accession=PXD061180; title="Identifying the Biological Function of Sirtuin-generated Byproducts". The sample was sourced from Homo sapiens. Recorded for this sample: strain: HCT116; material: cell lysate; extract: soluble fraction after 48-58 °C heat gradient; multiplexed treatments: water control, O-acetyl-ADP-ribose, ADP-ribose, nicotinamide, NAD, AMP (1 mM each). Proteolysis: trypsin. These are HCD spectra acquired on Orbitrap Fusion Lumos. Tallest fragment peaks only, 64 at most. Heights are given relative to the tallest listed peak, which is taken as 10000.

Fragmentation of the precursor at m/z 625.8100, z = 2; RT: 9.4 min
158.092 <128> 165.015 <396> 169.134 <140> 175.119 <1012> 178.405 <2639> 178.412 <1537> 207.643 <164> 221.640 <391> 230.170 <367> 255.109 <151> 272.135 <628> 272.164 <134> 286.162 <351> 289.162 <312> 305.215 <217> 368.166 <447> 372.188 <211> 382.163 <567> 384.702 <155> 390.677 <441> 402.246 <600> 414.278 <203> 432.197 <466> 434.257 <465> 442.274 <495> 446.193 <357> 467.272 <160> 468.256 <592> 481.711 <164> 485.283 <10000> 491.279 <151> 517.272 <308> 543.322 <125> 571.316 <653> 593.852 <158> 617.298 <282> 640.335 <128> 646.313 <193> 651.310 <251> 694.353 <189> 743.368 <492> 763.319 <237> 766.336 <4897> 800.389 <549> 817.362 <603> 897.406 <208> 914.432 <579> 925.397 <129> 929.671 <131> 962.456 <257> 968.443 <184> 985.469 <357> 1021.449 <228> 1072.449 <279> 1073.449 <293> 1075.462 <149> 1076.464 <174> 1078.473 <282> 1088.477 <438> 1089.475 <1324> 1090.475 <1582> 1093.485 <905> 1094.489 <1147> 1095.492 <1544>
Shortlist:
- (+304.21)-EGC(+57.02)DPVNR [0.99]
PTMs: a TMTpro tag on the N-terminus and carbamidomethylation on C3
Theoretical neutral mass: 1249.6046 Da
Share of listed intensity explained: 46%
Bonds covered: 6 of 7
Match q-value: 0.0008
Source protein: Prolyl endopeptidase (PREP, P48147)
Residues: 253-260
Organism: Homo sapiens
Neutral mass: 1249.605 Da
What each peak is:
y4: 485.283
b4: 766.336
y1: 175.119
y2-NH3: 272.135
y7: 817.362
y4-NH3: 468.256
b1: 434.257
y2: 289.162
precursor-NH3++: 617.298
b6: 962.456
b3: 651.310
intact tag: 305.215
y4-H2O: 467.272
b2: 491.279
y1-NH3: 158.092